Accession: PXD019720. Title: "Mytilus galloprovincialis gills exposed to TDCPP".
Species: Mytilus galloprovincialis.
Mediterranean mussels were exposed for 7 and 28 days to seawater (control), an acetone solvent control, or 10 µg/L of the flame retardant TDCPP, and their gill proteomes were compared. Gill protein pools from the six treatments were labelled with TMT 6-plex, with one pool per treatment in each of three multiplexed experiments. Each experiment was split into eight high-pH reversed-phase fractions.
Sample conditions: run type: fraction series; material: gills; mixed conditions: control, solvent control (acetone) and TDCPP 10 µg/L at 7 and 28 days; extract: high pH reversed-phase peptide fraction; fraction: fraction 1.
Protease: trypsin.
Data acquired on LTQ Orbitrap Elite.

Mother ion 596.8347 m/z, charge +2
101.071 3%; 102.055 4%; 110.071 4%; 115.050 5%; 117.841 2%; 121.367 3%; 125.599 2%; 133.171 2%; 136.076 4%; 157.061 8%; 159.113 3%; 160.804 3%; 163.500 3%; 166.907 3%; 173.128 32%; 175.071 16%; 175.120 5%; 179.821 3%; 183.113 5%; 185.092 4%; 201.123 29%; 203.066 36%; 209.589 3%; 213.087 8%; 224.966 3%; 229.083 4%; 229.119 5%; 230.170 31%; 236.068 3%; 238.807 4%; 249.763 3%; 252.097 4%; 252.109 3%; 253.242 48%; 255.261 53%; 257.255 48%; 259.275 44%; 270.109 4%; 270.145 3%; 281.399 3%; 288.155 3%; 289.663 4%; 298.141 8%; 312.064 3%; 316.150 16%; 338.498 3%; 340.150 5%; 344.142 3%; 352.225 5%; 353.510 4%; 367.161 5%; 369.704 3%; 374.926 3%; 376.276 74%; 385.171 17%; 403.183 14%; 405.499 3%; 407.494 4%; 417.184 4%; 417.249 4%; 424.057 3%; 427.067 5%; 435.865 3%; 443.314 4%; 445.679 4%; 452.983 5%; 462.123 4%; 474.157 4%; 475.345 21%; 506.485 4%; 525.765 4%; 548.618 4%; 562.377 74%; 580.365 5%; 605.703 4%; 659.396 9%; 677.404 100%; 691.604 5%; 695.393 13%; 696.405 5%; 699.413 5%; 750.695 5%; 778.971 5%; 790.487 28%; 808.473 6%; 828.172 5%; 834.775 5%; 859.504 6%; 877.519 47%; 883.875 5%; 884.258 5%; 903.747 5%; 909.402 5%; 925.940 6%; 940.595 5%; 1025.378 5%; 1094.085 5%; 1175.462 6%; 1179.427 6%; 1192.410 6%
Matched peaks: 376.276 = y1 +K[+229.1629] | 475.345 = y2 +V | 562.377 = y3 +S | 677.404 = y4 +D | 790.487 = y5 +L | 877.519 = y6 +S | 203.066 = b2 +SD | 316.150 = b3 +I | 403.183 = b4 +S | 659.396 = y4-H2O | 859.504 = y6-H2O | 298.141 = b3-H2O | 385.171 = b4-H2O | 175.071 = a2 | 288.155 = a3 | 173.128 = int. IS-CO | 183.113 = int. IS-H2O | 201.123 = int. IS | 229.119 = int. DI | 230.170 = intact tag
Sequences that fit:
  SDISLDSVK[+229.1629] [0.99]
Modified residues: a TMT 6/10/11-plex tag on K9; Chemical formula: C48[13C]4H90N11[15N]O19; Calculated mass: 1191.6550 Da; Error: -0.1 ppm; Matched intensity: 53%; Bonds covered: 7 of 8; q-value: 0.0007; Taxon: Mytilus galloprovincialis; Neutral mass: 1191.655 Da; Residues the ladder does not order: S1-D2